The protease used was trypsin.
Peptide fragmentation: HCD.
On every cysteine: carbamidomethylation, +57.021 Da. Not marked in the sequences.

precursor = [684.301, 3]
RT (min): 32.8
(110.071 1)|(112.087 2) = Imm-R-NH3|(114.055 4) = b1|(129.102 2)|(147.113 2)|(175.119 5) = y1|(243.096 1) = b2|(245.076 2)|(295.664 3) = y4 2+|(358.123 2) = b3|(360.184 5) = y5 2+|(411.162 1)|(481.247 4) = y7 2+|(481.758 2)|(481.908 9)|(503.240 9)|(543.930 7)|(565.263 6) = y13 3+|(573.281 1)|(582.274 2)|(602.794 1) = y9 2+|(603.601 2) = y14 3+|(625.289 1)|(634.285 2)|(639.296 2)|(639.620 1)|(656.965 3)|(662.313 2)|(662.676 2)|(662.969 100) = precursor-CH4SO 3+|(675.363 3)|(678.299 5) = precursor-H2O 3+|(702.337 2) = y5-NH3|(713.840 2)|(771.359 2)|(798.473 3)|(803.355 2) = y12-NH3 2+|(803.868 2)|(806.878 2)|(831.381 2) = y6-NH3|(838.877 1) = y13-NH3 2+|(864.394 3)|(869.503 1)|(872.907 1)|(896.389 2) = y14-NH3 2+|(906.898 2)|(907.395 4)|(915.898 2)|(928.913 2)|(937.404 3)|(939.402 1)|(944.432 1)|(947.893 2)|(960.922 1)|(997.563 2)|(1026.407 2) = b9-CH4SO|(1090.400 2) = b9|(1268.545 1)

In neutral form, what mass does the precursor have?
Taking the proton mass 1.00728 off the m/z and then multiplying by 3 gives 2049.881 Da.

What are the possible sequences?
1) [Acetyl]-AEDADM[Oxidation]RNELEEMQRR: near certain, 99%